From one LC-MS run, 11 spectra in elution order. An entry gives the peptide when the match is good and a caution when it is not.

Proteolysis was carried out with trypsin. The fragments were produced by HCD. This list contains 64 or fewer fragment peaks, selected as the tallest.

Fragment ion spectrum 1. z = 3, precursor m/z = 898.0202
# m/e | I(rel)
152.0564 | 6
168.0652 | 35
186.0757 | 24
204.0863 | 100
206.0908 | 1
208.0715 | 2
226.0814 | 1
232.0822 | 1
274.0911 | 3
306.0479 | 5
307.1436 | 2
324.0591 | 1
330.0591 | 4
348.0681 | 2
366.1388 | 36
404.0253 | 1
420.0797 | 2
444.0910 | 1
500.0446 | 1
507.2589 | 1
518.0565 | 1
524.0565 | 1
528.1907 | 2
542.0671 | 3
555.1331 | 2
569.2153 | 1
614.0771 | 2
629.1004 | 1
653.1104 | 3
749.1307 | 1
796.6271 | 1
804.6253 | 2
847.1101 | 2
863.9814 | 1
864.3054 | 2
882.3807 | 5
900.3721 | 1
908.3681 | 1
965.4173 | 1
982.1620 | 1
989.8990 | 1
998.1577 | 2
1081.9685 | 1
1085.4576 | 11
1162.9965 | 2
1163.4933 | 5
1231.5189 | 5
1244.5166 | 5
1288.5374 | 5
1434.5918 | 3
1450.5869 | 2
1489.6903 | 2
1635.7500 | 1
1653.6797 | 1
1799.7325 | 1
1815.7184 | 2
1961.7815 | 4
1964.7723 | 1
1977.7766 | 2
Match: C[Carbamidomethyl]N[Glycan:HexNAc5Hex4Fuc1]TSLC[Carbamidomethyl]K
Estimated confidence: 90%
Formula: C103H174N16O62S2
Share of listed intensity explained: 72%
Marked peaks:
168.0652 → oxonium HexNAc-2H2O
186.0757 → oxonium HexNAc-H2O
204.0863 → oxonium HexNAc
307.1436 → y2
366.1388 → oxonium HexHexNAc
507.2589 → y4
528.1907 → oxonium Hex2HexNAc
882.3807 → Y0
1085.4576 → Y1
1231.5189 → Y1+Fuc
1288.5374 → Y2
1434.5918 → Y2+Fuc
1450.5869 → Y3

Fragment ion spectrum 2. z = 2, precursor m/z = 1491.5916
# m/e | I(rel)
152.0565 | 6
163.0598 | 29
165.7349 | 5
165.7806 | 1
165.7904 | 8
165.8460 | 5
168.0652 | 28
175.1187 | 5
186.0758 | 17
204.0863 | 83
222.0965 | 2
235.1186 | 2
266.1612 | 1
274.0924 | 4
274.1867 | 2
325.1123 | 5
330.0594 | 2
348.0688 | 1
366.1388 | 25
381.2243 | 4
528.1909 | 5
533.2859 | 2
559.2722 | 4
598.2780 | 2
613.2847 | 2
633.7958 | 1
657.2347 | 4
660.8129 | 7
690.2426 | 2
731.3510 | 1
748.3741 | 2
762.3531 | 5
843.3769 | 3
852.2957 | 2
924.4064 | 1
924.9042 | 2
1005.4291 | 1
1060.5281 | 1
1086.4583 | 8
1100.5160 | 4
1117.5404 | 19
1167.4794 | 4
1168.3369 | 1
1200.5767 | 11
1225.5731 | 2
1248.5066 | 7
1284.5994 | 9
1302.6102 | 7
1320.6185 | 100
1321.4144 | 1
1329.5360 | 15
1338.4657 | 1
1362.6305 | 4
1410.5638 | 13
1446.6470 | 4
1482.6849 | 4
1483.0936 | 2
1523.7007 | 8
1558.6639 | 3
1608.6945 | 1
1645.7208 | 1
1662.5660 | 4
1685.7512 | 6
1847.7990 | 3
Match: GPTNNTC[Carbamidomethyl]VVR with an N-glycan of composition HexNAc2Hex9 (+1864.634 Da); the site is not settled
Estimated confidence: 90%
Marked peaks:
168.0652 → oxonium HexNAc-2H2O
175.1187 → y1
186.0758 → oxonium HexNAc-H2O
204.0863 → oxonium HexNAc
274.1867 → y2
366.1388 → oxonium HexHexNAc
528.1909 → oxonium Hex2HexNAc
533.2859 → y4
559.2722 → Y0 2+
660.8129 → Y1 2+
731.3510 → y6-NH3
748.3741 → y6
762.3531 → Y2 2+
843.3769 → Y3 2+
924.4064 → Y4 2+
924.9042 → Y4 2+ iso1
1005.4291 → Y5 2+
1060.5281 → y9
1117.5404 → Y0
1320.6185 → Y1
1523.7007 → Y2
1685.7512 → Y3
1847.7990 → Y4

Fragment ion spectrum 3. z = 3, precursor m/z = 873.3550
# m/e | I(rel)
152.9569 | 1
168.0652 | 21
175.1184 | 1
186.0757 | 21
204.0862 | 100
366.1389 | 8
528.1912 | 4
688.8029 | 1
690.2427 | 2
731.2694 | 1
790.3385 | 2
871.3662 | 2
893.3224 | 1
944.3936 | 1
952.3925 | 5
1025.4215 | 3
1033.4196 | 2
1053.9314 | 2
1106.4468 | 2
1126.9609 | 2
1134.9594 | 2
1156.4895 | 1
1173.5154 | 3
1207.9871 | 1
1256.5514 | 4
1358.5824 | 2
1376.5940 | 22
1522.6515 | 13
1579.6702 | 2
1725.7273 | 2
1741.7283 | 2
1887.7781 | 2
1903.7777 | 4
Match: unassigned

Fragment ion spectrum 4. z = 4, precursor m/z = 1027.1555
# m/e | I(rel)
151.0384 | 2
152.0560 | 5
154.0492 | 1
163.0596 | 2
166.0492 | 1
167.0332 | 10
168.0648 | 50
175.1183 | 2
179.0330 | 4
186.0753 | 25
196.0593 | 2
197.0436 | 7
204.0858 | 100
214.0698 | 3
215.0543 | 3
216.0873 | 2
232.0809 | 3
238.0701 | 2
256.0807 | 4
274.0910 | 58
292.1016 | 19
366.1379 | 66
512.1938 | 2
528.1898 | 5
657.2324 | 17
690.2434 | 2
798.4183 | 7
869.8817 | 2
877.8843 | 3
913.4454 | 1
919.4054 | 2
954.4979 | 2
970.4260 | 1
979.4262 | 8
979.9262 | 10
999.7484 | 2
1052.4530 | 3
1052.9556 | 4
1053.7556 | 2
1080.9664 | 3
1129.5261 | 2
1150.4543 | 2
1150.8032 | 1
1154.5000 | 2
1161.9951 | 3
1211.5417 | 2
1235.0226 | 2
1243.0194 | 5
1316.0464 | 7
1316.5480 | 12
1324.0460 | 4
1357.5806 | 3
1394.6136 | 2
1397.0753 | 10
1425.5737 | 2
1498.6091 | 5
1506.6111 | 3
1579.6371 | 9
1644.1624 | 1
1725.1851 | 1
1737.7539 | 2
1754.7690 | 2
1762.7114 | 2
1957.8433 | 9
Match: GYYN[Glycan:HexNAc4Hex5Fuc1NeuAc2]QSEDGSHTLQR
Estimated confidence: 90%
Formula: C163H253N29O93
Share of listed intensity explained: 76%
Marked peaks:
168.0648 → oxonium HexNAc-2H2O
175.1183 → y1
186.0753 → oxonium HexNAc-H2O
204.0858 → oxonium HexNAc
274.0910 → oxonium NeuAc-H2O
292.1016 → oxonium NeuAc
366.1379 → oxonium HexHexNAc
512.1938 → oxonium HexHexNAcFuc
528.1898 → oxonium Hex2HexNAc
657.2324 → oxonium HexHexNAcNeuAc
798.4183 → y7
877.8843 → Y0 2+
913.4454 → y8
979.4262 → Y1 2+
979.9262 → Y1 2+ iso1
1052.4530 → Y1+Fuc 2+
1052.9556 → Y1+Fuc 2+ iso1
1080.9664 → Y2 2+
1129.5261 → y10
1161.9951 → Y3 2+
1243.0194 → Y4 2+
1324.0460 → Y5 2+
1754.7690 → Y0
1957.8433 → Y1

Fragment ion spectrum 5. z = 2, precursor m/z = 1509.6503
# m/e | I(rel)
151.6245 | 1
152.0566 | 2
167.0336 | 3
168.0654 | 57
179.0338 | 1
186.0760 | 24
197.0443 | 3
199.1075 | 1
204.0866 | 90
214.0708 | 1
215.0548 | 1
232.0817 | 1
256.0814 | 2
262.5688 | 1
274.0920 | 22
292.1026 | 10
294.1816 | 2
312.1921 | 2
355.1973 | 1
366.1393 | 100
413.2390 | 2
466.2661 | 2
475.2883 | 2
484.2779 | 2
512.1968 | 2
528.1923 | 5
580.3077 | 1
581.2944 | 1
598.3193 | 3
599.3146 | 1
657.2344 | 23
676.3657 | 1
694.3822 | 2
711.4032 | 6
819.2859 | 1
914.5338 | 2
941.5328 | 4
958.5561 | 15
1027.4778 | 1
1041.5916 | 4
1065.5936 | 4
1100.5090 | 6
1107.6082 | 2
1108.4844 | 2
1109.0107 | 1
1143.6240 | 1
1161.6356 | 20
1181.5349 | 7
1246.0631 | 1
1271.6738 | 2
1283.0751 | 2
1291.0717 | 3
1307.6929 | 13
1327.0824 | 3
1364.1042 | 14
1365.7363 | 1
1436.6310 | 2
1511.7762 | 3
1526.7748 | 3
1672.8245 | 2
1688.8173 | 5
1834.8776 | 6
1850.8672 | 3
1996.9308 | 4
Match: TPLTAN[Glycan:HexNAc4Hex5Fuc1NeuAc1]ITK
Estimated confidence: 90%
Formula: C121H204N16O71
Share of listed intensity explained: 81%
Marked peaks:
168.0654 → oxonium HexNAc-2H2O
186.0760 → oxonium HexNAc-H2O
199.1075 → b2
204.0866 → oxonium HexNAc
274.0920 → oxonium NeuAc-H2O
292.1026 → oxonium NeuAc
294.1816 → b3-H2O
312.1921 → b3
366.1393 → oxonium HexHexNAc
413.2390 → b4
466.2661 → b5-H2O
475.2883 → y4
484.2779 → b5
512.1968 → oxonium HexHexNAcFuc
528.1923 → oxonium Hex2HexNAc
580.3077 → b6-H2O
581.2944 → b6-NH3
598.3193 → b6
657.2344 → oxonium HexHexNAcNeuAc
694.3822 → b7-NH3
711.4032 → b7
958.5561 → Y0
1161.6356 → Y1
1307.6929 → Y1+Fuc
1526.7748 → Y3
1688.8173 → Y4
1850.8672 → Y5

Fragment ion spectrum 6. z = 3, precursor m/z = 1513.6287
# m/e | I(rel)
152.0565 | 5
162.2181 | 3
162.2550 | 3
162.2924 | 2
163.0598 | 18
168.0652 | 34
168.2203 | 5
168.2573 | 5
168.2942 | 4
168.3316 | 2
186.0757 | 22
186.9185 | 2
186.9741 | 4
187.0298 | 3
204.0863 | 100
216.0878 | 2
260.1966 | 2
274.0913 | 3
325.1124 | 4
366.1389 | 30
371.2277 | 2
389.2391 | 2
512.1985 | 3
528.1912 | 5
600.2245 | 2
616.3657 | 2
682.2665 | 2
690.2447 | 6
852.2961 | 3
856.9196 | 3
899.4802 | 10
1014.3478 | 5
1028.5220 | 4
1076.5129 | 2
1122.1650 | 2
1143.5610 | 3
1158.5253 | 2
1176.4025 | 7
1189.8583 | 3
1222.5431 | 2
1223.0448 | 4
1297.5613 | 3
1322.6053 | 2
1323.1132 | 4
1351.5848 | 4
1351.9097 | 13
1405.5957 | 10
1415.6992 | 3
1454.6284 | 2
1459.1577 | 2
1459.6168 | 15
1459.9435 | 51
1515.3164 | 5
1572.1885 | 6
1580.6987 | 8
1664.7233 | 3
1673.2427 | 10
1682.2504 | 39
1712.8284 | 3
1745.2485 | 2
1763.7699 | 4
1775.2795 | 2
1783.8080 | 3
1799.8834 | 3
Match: ENGTDTVQEEEESPAEGSKDEPGEQVELK carrying about 1378 Da of N-glycan of unsettled composition
Estimated confidence: 90%
Marked peaks:
168.0652 → oxonium HexNAc-2H2O
186.0757 → oxonium HexNAc-H2O
204.0863 → oxonium HexNAc
260.1966 → y2
366.1389 → oxonium HexHexNAc
371.2277 → y3-H2O
389.2391 → y3
528.1912 → oxonium Hex2HexNAc
600.2245 → b6-H2O
616.3657 → y5
856.9196 → y16 2+
899.4802 → y8
1028.5220 → y9
1143.5610 → y10
1158.5253 → y21 2+
1222.5431 → y22 2+
1223.0448 → y22 2+ iso1
1297.5613 → Y4 3+
1322.6053 → y24 2+
1323.1132 → y24 2+ iso1
1351.5848 → Y5 3+
1351.9097 → Y5 3+ iso1
1415.6992 → y13
1459.1577 → y27 2+
1580.6987 → Y0 2+
1682.2504 → Y1 2+
1712.8284 → y16
1799.8834 → y17

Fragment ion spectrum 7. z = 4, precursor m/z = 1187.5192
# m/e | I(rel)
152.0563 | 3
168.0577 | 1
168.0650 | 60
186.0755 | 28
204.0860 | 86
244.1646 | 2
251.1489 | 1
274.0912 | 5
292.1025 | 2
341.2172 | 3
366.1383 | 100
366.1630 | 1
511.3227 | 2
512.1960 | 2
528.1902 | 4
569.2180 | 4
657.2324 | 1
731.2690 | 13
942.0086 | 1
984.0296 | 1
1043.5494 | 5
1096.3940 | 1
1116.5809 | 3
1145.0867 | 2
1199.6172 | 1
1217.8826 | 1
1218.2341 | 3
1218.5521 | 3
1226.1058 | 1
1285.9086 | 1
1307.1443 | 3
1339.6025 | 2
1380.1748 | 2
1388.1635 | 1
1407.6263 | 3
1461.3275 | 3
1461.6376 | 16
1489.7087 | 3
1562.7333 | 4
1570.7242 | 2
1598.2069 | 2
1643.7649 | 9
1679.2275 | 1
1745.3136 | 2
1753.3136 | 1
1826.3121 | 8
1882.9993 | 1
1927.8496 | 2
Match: unknown

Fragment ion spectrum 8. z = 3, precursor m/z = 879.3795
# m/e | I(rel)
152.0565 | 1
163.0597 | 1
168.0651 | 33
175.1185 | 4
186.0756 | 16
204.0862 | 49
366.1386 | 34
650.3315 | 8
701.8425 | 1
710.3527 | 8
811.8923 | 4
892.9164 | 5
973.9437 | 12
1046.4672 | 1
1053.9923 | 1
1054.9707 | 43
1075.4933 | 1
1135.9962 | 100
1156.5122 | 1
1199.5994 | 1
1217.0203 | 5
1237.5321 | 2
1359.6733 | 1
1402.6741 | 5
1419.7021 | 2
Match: none found

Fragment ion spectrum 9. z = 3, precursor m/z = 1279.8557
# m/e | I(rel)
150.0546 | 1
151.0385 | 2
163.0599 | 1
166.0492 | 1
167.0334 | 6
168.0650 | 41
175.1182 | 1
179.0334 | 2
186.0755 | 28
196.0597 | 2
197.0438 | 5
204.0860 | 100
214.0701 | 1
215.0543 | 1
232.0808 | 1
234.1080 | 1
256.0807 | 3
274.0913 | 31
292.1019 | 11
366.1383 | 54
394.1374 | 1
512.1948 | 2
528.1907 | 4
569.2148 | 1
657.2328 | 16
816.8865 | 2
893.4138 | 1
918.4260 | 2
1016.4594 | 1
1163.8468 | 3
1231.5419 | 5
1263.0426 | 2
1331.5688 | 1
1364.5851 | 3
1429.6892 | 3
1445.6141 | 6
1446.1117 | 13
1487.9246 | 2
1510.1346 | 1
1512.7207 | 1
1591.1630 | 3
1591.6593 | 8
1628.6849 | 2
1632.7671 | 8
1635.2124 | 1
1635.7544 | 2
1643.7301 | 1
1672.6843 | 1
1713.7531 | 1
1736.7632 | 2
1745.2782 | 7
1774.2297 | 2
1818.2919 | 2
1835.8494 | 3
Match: none found

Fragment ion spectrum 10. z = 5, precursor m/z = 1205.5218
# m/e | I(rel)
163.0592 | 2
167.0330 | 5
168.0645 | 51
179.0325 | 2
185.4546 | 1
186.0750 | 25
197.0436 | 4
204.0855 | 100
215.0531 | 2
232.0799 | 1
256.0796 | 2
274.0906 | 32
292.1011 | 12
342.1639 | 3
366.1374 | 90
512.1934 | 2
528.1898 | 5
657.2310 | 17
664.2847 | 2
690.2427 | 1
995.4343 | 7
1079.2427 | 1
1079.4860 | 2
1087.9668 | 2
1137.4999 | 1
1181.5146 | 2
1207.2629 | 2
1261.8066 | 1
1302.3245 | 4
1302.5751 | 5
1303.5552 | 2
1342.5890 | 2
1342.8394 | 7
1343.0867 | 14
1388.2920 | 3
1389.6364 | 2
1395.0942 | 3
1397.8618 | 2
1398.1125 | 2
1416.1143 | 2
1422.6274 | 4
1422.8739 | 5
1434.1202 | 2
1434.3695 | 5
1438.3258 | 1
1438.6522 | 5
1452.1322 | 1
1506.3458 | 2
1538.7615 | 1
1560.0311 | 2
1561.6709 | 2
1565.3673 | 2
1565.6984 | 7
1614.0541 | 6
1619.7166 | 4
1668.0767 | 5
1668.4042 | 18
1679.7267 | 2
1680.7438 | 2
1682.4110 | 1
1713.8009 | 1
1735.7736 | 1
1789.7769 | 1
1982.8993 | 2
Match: KGN[Glycan:HexNAc4Hex5Fuc1NeuAc1]TTLNSFVIPSESDVPTHC[Carbamidomethyl]PSQWWPYAGHC[Carbamidomethyl]YK
Estimated confidence: 90%
Formula: C257H384N52O110S2
Share of listed intensity explained: 73%
Marked peaks:
168.0645 → oxonium HexNAc-2H2O
186.0750 → oxonium HexNAc-H2O
204.0855 → oxonium HexNAc
274.0906 → oxonium NeuAc-H2O
292.1011 → oxonium NeuAc
366.1374 → oxonium HexHexNAc
512.1934 → oxonium HexHexNAcFuc
528.1898 → oxonium Hex2HexNAc
657.2310 → oxonium HexHexNAcNeuAc
664.2847 → y5
995.4343 → y8
1087.9668 → y17 2+
1137.4999 → y18 2+
1181.5146 → y9
1389.6364 → Y1 3+
1395.0942 → y23 2+
1438.3258 → Y1+Fuc 3+
1438.6522 → Y1+Fuc 3+ iso1
1565.3673 → Y4 3+
1565.6984 → y26-H2O 2+
1679.7267 → y13
1680.7438 → y13 iso1

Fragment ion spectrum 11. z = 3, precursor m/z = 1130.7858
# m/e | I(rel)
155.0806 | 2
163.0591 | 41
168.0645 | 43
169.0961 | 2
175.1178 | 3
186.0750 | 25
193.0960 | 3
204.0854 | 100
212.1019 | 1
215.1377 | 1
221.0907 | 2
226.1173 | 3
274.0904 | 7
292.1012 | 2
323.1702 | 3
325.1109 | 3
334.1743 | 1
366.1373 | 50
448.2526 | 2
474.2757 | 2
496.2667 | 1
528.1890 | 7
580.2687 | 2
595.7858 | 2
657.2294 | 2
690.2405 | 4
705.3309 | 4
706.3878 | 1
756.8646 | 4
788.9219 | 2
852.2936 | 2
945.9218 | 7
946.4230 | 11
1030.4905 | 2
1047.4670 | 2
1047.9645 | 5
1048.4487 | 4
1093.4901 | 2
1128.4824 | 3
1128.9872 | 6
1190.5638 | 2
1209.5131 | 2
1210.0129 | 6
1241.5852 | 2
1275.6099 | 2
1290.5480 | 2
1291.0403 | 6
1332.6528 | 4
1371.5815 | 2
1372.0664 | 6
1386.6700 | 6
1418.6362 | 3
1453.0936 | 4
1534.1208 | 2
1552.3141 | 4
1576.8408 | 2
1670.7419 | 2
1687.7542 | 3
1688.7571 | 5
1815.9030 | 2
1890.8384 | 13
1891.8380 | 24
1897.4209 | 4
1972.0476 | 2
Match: none found